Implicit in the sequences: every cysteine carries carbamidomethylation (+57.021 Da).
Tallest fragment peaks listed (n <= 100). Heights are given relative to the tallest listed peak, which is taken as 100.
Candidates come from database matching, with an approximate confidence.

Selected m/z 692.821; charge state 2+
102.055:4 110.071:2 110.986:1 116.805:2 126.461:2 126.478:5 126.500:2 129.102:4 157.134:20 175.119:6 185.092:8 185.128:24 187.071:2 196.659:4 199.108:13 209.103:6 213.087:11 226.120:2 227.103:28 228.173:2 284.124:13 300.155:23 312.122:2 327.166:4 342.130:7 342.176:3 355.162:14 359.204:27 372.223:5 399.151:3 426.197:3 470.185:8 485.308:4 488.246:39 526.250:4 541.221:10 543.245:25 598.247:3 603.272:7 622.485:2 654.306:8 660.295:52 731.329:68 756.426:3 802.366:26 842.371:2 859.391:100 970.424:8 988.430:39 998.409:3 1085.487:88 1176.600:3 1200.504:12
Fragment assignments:
102.055: imm. E
157.134: a2
175.119: y1
185.092: int. PS
185.128: b2
187.071: int. AD
199.108: int. PE-CO
213.087: int. DP
227.103: int. PE
284.124: int. ADP
300.155: b3
342.130: int. DPE
342.176: y3-NH3
355.162: int. PEGA
359.204: y3
399.151: int. DPEG
426.197: int. PEGAA
488.246: y4
526.250: b5
543.245: y11^2+
603.272: y5
654.306: b7
660.295: y6
731.329: y7
802.366: y8
842.371: y9-NH3
859.391: y9
970.424: y10-H2O
988.430: y10
1085.487: y11
1200.504: y12
Top candidate: LADPEGAAGDEPSR
ID confidence: 0.99
Elemental formula: C56H89N17O24 | Backbone bonds with an ion: 11 of 13 | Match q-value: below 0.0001 | From protein: Selenoprotein O (SMACR_02439, A0A8S8ZS85) | Protein's organism: Sordaria macrospora | Neutral mass: 1383.627 Da | Order not shown by the fragments: L1-A2, P12-S13

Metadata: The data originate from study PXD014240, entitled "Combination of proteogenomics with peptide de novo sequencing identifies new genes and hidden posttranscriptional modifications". Sample source (organism): Sordaria macrospora. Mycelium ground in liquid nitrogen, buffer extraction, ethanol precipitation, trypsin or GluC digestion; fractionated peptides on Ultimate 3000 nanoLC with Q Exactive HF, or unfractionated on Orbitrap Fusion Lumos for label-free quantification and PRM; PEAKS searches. The sample: strain: R19027 (wild type); genotype: wild type; genome: PRJNA391581; material: mycelium; time: 7 days; medium: BMM liquid medium; method: trypsin digestion, pH 8. Enzyme used for proteolysis: trypsin.